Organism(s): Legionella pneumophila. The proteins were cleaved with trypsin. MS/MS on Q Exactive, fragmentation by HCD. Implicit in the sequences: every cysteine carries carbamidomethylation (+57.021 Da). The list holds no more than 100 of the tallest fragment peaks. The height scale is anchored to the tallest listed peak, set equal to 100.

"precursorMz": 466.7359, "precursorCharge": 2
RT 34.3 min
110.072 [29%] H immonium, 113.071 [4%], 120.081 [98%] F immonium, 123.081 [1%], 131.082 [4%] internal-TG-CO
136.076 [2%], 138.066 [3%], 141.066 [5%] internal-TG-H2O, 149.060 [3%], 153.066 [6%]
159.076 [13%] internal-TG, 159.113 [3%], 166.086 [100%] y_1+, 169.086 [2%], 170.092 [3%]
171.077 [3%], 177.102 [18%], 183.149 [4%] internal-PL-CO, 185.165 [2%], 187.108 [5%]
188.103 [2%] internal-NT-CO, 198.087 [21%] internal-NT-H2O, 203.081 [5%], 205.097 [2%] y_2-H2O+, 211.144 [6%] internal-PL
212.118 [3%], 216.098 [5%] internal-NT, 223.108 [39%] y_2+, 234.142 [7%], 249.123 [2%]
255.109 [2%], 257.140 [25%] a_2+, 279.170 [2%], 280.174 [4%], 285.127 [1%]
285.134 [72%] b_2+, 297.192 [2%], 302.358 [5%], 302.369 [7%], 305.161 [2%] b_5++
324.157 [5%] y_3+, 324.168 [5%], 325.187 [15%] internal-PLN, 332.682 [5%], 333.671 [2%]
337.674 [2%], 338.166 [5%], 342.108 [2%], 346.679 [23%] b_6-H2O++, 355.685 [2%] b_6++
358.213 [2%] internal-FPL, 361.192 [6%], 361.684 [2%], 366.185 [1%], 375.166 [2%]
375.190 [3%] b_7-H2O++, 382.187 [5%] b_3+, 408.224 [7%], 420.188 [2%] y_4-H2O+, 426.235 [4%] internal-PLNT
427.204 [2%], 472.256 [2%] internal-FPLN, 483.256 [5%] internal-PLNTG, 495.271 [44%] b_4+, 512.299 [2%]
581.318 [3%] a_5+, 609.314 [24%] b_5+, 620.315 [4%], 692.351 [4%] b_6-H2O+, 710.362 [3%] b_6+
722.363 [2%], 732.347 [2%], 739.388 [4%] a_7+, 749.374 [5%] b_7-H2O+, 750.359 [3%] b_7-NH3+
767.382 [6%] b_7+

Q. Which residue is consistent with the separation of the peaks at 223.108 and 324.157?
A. The separation is 101.049, consistent with threonine (T) at residue mass 101.048.

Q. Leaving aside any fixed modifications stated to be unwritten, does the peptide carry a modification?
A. No reportable modification.

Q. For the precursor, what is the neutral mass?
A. From (m/z − 1.00728) × 2 we get 931.457 Da.

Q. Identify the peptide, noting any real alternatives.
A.
#1 HFPLNTGF (0.98)

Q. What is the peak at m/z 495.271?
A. The ion b_4+ gives the peak at m/z 495.271; it corresponds to the first 4 residues (HFPL), charge 1+.

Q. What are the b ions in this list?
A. b2, b3, b4, b5, b6 and b7.

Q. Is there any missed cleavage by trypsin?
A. No, none.

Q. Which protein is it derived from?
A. Acyl-coenzyme A dehydrogenase (yafH, A0A378K5Q8), residues 332 to 339 (not unique: other genes encoding it, 5).